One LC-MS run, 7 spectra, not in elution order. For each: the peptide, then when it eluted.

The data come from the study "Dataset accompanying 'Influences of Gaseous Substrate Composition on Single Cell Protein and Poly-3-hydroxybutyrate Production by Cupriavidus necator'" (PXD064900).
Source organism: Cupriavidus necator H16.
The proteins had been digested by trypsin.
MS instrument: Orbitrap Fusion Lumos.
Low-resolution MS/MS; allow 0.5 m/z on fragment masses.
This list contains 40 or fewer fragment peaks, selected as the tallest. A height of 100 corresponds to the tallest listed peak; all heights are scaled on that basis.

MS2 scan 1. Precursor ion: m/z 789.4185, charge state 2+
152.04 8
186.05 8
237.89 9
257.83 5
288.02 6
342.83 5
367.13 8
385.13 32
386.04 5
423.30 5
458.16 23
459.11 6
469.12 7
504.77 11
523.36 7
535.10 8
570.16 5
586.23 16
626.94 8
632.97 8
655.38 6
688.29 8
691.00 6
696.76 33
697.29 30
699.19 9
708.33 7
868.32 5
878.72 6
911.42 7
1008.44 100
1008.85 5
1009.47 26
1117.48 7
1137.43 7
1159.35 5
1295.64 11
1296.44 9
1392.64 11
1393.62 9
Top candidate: NAPGTEPIVIQPGER, 99%
Annotated peaks: y9 = 1008.44, y13^2+ = 696.76, y4 = 458.16, y5 = 586.23, y13 = 1392.64, y12 = 1295.64, y9^2+ = 504.77, y6 = 699.19, y13 13C = 1393.62, y12 13C = 1296.44, y13-H2O^2+ or y13-NH3^2+ = 688.29, b2 = 186.05, y8 = 911.42, y10 = 1137.43, y4 13C = 459.11, b6 = 570.16, b5-H2O = 423.30
Eluted at 74.2 min

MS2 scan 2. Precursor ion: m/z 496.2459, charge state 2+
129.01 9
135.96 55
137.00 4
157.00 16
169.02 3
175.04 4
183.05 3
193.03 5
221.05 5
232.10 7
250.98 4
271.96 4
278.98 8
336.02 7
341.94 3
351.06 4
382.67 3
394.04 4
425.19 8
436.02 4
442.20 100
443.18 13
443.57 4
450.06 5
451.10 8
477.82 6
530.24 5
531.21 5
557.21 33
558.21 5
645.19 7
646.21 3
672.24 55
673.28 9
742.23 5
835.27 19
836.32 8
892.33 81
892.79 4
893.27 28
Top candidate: VGYDDPIGR, 99%
Annotated peaks: y4 = 442.20, y8 = 892.33, y6 = 672.24, imm. Y = 135.96, y5 = 557.21, y7 = 835.27, b2 = 157.00, y4 13C = 443.18, y6 13C = 673.28, a2 = 129.01, y4-NH3 = 425.19, y7 13C = 836.32, y2 = 232.10, b7-H2O = 742.23, y5 13C = 558.21, y1 = 175.04
Eluted at 62.0 min

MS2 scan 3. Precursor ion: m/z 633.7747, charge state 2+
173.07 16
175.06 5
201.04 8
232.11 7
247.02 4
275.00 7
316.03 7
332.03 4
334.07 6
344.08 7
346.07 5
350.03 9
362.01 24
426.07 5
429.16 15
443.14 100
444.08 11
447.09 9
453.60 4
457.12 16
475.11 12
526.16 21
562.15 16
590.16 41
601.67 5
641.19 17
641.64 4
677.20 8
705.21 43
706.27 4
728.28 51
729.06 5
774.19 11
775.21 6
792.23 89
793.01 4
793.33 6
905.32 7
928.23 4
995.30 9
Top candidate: (pyro)-QYSLSDM(ox)PNGR, 99%
Annotated peaks: y4 = 443.14, y7 = 792.23, y6 = 705.21, y5 = 590.16, b3 = 362.01, b4-H2O = 457.12, b5 = 562.15, b4 = 475.11, y4 13C = 444.08, y7-H2O = 774.19, a4 = 447.09, b6 = 677.20, b2 = 275.00, y8 = 905.32, y2 = 232.11, b3-H2O = 344.08, a3 = 334.07, y1 = 175.06, y4-NH3 = 426.07, y3 = 346.07, y6 13C = 706.27, a2 = 247.02
Eluted at 72.1 min

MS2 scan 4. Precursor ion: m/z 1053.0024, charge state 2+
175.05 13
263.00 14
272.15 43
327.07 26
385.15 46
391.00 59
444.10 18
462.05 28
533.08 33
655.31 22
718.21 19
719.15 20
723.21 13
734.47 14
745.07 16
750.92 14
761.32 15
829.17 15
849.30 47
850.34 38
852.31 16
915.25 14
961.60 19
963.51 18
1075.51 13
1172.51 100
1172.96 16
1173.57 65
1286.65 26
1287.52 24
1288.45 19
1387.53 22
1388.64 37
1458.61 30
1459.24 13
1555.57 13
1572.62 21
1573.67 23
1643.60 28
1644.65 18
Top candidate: M(ox)DQAANATNPLLDFSDLPR, 99%
Annotated peaks: y10 = 1172.51, b3 = 391.00, y7 = 849.30, y3 = 385.15, y2 = 272.15, b5 = 533.08, y13 = 1458.61, b4 = 462.05, y15 = 1643.60, y11 = 1286.65, y11 13C = 1287.52, y14 13C = 1573.67, y12 = 1387.53, y14 = 1572.62, b7 = 718.21, y15 13C = 1644.65, b4-H2O = 444.10, b9-H2O = 915.25, b2 = 263.00, y6 = 734.47, y14-NH3 = 1555.57, y9 = 1075.51, y1 = 175.05
Eluted at 131.3 min

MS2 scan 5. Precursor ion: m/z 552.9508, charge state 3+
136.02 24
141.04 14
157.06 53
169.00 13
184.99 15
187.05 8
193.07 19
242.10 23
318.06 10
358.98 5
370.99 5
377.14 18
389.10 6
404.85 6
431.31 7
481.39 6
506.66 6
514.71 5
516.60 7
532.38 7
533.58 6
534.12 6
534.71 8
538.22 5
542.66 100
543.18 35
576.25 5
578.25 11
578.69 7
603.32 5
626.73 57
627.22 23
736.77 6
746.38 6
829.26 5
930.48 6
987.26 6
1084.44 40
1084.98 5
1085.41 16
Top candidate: ALGYPAPGTYKEYAR, 99%
Annotated peaks: y9^2+ = 542.66, y11^2+ = 626.73, a2 or y1-H2O = 157.06, y9 = 1084.44, imm. Y = 136.02, b3 = 242.10, a4 = 377.14, b2 = 184.99, y10^2+ = 578.25, y13^2+ = 736.77, y7 = 930.48, y8 = 987.26, y6 = 829.26, y4 = 538.22
Eluted at 76.9 min

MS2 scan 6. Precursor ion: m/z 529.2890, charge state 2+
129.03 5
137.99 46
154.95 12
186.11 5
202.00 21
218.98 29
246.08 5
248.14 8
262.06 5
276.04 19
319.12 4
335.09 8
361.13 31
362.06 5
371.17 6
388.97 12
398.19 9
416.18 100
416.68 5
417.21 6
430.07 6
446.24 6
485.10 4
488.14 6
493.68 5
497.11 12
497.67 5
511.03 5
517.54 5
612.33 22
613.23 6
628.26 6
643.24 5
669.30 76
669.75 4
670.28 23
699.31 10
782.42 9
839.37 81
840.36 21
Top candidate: AM(ox)GIGPVPATK, 99%
Annotated peaks: y4 = 416.18, y9 = 839.37, y7 = 669.30, a4 = 361.13, b2 = 218.98, y6 = 612.33, y9 13C = 840.36, b2-NH3 = 202.00, b3 = 276.04, b4 = 388.97, y4-H2O = 398.19, y8 = 782.42, y7^2+ = 335.09, b4-H2O = 371.17, b5 = 446.24, y6 13C = 613.23, y10^2+ = 493.68, y1-H2O = 129.03, y3 = 319.12
Eluted at 48.6 min

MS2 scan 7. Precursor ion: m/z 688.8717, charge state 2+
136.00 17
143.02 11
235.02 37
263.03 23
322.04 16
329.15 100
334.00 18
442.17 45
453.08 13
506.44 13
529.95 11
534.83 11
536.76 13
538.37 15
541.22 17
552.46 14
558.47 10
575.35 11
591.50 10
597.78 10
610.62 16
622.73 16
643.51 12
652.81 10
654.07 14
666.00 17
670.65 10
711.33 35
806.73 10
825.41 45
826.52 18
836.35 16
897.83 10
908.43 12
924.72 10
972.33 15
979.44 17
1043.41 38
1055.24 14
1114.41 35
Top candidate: VYAAM(ox)NGLVLPGR, 99%
Annotated peaks: y3 = 329.15, y4 = 442.17, y8 = 825.41, y10 = 1043.41, a2 = 235.02, y11 = 1114.41, y7 = 711.33, b2 = 263.03, b3 = 334.00, y8 13C = 826.52, b6 = 666.00, imm. Y = 136.00, y5 = 541.22, b8 = 836.35, y9 = 972.33, y6 = 654.07
Eluted at 85.0 min